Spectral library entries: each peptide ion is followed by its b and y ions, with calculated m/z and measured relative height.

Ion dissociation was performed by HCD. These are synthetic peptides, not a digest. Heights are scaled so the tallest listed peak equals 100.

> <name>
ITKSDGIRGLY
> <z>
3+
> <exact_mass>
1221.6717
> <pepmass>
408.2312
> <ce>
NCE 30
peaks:
182.081=28 y1 | 215.139=6 b2 | 273.150=5 b5(2+) | 464.764=11 b9(2+) | 504.777=17 y9(2+) |
508.288=10 y4 | 521.306=3 b10(2+) | 555.301=36 y10(2+) | 621.372=4 y5 | 678.393=51 y6 |
793.420=22 y7 | 880.452=100 y8 | 928.521=7 b9
//

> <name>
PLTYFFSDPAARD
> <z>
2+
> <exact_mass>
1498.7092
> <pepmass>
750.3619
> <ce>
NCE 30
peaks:
134.045=5 y1 | 211.144=46 b2 | 290.146=3 y2 | 312.192=40 b3 | 432.220=3 y4 |
475.255=9 b4 | 529.273=100 y5 | 622.324=7 b5 | 644.300=6 y6 | 645.293=3 y11(2+) |
731.332=25 y7 | 878.400=38 y8 | 971.451=3 b8 | 1025.469=39 y9 | 1188.532=22 y10 |
1289.580=32 y11 | 1402.664=5 y12
//

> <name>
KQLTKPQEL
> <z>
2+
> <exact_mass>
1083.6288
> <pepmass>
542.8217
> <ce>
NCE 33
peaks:
132.102=6 y1 | 257.161=10 b2 | 370.245=12 b3 | 471.293=12 b4 | 477.274=10 b8(2+) |
486.256=100 y4 | 599.388=10 b5 | 614.351=27 y5 | 715.398=33 y6 | 824.499=10 b7 |
828.483=57 y7 | 956.541=27 y8
//

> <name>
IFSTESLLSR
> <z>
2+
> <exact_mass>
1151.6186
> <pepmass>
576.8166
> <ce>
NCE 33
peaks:
175.119=3 y1 | 261.160=20 b2 | 262.151=4 y2 | 348.192=3 b3 | 375.235=4 y3 |
488.319=4 y4 | 575.351=17 y5 | 704.394=12 y6 | 805.441=17 y7 | 892.473=100 y8 |
1039.542=22 y9
//

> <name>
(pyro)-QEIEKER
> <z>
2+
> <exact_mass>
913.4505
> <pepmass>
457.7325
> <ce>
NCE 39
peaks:
175.119=100 y1 | 241.082=16 b2 | 281.153=3 y4(2+) | 304.162=73 y2 | 354.166=7 b3 |
402.217=3 y6(2+) | 432.257=90 y3 | 561.299=87 y4 | 611.304=2 b5 | 740.346=2 b6 |
803.426=2 y6
//

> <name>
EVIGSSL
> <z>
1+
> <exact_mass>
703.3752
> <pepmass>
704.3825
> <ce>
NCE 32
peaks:
219.134=41 y2 | 229.118=100 b2 | 306.166=19 y3 | 342.202=14 b3 | 363.187=14 y4 |
399.224=18 b4 | 476.271=39 y5
//

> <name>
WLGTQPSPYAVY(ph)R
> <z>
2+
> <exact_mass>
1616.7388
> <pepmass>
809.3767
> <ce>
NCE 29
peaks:
175.119=4 y1 | 300.171=14 b2 | 357.192=6 b3 | 418.149=8 y2 | 424.689=1 y6(2+) |
458.240=4 b4 | 468.205=1 y7(2+) | 516.731=6 y8(2+) | 517.217=7 y3 | 586.298=8 b5 |
588.254=6 y4 | 716.337=1 y12(2+) | 751.317=1 y5 | 848.370=21 y6 | 935.402=7 y7 |
1032.455=100 y8 | 1261.561=5 y10 | 1318.583=19 y11
//

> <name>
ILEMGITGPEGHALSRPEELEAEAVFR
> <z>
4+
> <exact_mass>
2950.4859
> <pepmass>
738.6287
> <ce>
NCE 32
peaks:
175.119=11 y1 | 227.175=74 b2 | 311.171=3 y5(2+) | 322.187=3 y2 | 356.218=34 b3 |
487.258=1 b4 | 492.293=12 y4 | 544.280=5 b5 | 618.655=4 y16(3+) | 621.336=4 y5 |
637.662=7 y17(3+) | 645.322=5 y11(2+) | 692.373=9 y6 | 713.027=37 y19(3+) | 723.373=4 y12(2+) |
732.034=63 y20(3+) | 765.717=100 y21(3+) | 766.889=16 y13(2+) | 803.412=16 y22(3+) | 821.415=7 y7 |
822.419=47 y23(3+) | 823.431=54 y14(2+) | 858.949=38 y15(2+) | 866.099=29 y24(3+) | 909.113=16 y25(3+) |
927.479=24 y16(2+) | 934.499=7 y8 | 946.808=3 y26(3+) | 955.990=43 y17(2+) | 1020.511=11 y18(2+) |
1063.542=7 y9 | 1069.037=55 y19(2+) | 1097.548=82 y20(2+) | 1098.550=62 b11 | 1148.072=93 y21(2+) |
1204.614=4 y22(2+) | 1233.125=13 y23(2+) | 1289.637=8 y11 | 1298.645=3 y24(2+)
//